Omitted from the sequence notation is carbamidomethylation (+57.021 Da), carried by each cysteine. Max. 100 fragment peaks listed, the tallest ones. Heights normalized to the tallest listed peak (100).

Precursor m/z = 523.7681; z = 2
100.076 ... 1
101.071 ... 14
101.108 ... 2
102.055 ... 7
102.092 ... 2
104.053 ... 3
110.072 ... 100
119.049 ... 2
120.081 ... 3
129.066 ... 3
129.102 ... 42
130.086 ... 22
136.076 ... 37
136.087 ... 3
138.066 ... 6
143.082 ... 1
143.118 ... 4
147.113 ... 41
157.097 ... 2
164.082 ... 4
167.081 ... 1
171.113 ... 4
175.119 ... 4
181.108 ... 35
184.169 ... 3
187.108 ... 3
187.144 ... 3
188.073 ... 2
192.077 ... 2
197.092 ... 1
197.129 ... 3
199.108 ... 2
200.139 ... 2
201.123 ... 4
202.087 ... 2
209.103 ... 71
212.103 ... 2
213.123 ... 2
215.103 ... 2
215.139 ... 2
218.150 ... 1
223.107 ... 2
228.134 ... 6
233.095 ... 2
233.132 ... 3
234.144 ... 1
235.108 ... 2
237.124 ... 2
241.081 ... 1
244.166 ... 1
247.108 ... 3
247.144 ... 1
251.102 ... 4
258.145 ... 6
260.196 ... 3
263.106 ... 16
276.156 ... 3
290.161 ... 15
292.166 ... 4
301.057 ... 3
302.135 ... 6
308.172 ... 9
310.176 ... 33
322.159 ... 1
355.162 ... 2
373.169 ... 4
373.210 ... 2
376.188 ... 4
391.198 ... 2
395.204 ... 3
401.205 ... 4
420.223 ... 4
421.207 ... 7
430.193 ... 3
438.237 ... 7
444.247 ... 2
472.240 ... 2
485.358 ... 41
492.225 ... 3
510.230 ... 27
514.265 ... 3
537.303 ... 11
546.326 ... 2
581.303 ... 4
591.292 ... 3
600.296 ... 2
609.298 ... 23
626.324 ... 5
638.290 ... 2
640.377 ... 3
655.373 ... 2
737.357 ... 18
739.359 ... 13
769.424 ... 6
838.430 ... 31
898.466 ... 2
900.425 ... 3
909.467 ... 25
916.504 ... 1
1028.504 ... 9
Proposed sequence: HAVSDVQYK (99%)
Modifications: none
Molecular formula: C46H71N13O15
Calculated mass: 1045.5193 Da
Mass error: +2.3 ppm
Matched intensity: 76%
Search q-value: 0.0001
Protein match: Nebulin isoform X1 (neb, A0AC58GGB3)
Species: Danio rerio
Order taken from the database: none
What each peak is: 101.07: Imm-Q, 101.11: Imm-K, 110.07: Imm-H, 129.10: y1-H2O, 130.09: y1-NH3, 136.08: Imm-Y, 143.12: AV-CO internal, 147.11: y1, 171.11: AV internal, 181.11: a2, 187.11: VS internal, 200.14: VQ-CO internal, 209.10: b2, 215.10: DV internal, 228.13: VQ internal, 258.15: AVS internal, 290.16: b3-H2O, 292.17: y2-H2O, 302.14: VSD internal, 308.17: b3, 310.18: y2, 373.17: AVSD internal, 391.20: VQY internal, 395.20: b4, 401.21: VSDV internal, 420.22: y3-H2O, 421.21: y3-NH3, 430.19: SDVQ internal, 438.24: y3, 492.23: b5-H2O, 510.23: b5, 537.30: y4, 581.30: a6, 591.29: b6-H2O, 609.30: b6, 737.36: b7, 739.36: y6, 838.43: y7, 900.43: b8, 909.47: y8

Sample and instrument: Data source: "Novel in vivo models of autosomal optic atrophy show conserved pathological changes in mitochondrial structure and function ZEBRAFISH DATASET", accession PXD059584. Source organism: Danio rerio. Experimental condition: material: larval heads. The digesting enzyme was trypsin. Instrument | Q Exactive. Multiply charged fragments may be listed at their singly charged m/z, since the data were charge-deconvoluted.